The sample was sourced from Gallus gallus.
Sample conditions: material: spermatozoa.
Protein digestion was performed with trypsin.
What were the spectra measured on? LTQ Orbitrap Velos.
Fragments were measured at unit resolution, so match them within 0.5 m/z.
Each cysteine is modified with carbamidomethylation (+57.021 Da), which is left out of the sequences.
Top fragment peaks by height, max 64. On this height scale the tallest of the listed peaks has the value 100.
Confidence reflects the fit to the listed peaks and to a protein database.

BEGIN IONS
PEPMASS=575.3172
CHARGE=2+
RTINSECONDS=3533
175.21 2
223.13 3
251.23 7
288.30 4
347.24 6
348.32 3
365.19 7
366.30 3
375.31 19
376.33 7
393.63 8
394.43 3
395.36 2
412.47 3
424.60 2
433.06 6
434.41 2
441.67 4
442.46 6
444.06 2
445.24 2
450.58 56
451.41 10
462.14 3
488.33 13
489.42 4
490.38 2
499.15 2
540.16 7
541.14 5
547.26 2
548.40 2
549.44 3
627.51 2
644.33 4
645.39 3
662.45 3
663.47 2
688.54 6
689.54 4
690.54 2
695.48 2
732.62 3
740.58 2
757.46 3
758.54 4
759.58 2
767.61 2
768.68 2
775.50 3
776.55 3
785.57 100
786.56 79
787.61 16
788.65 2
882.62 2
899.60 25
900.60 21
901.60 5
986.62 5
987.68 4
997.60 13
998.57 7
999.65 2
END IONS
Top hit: YSNPLSLSIR
Match probability: 0.99
Mods: none
Calculated mass: 1148.6190 Da
Mass error: +0.8 ppm
Explained intensity: 53%
Protein match: 1-phosphatidylinositol 4,5-bisphosphate phosphodiesterase zeta-1 (PLCZ1, Q2VRL0)
Residues: 507-516
Precursor neutral mass: 1148.620 Da
Order taken from the database: L5-S6
Fragment annotation:
175.21  y1
288.30  y2
375.31  y3
488.33  y4
688.54  y6
785.57  y7
393.63  y7^2
899.60  y8
450.58  y8^2
986.62  y9
251.23  b2
365.19  b3
662.45  b6
775.50  b7
347.24  b3-18
644.33  b6-18
757.46  b7-18
223.13  a2
376.33  y3+i
489.42  y4+i